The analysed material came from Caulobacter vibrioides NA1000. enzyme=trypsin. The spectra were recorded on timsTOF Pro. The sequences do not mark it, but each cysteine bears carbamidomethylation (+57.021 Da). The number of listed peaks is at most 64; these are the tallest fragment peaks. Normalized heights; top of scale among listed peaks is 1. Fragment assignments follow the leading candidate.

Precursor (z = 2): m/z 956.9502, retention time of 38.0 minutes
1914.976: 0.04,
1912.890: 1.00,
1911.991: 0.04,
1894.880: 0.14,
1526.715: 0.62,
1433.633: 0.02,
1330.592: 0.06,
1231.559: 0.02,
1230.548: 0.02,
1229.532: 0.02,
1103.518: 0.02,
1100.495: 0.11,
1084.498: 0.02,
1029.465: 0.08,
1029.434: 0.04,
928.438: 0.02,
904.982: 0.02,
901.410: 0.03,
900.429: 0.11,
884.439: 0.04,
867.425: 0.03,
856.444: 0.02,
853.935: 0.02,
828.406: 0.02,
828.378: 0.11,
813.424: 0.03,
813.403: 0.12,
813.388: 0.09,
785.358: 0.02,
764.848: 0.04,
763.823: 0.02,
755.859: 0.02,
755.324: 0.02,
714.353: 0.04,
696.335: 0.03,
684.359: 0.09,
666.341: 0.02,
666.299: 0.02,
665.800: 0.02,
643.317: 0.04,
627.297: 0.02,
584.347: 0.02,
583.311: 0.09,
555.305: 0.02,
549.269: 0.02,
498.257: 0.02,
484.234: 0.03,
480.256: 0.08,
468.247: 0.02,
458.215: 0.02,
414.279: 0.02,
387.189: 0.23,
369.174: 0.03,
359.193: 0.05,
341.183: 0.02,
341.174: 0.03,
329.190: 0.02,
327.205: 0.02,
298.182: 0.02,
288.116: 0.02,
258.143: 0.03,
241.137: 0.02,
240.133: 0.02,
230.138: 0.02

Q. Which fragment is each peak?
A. 480.256 y4, 643.317 y5 +Y, 714.353 y6 +A, 900.429 y8 +AD, 1029.465 y9 +E, 1100.495 y10 +A, 1229.532 y11 +E, 1330.592 y12 +T, 665.800 y12^2+, 1526.715 y14 +PV, 828.378 y15^2+ +E, 928.438 y17^2+ +TV, 258.143 b3 +GTV, 387.189 b4 +E, 484.234 b5 +P, 583.311 b6 +V, 684.359 b7 +T, 813.403 b8 +E, 884.439 b9 +A, 1084.498 b11 +EA, 1433.633 b14 +DAY, 696.335 y6-H2O, 240.133 b3-H2O, 369.174 b4-H2O, 666.341 b7-H2O, 359.193 a4, 856.444 a9, 1912.890 parent, 498.257 int(PVTEA), 627.297 int(PVTEAE), 666.299 y12^2+ 13C

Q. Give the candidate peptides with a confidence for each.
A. GTVEPVTEAEADAYFASR
Match probability: 0.99

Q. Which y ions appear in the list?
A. y4, y5, y6, y8, y9, y10, y11, y12, y14, y15 and y17.

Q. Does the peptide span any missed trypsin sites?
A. None were missed.

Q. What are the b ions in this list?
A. b3, b4, b5, b6, b7, b8, b9, b11 and b14.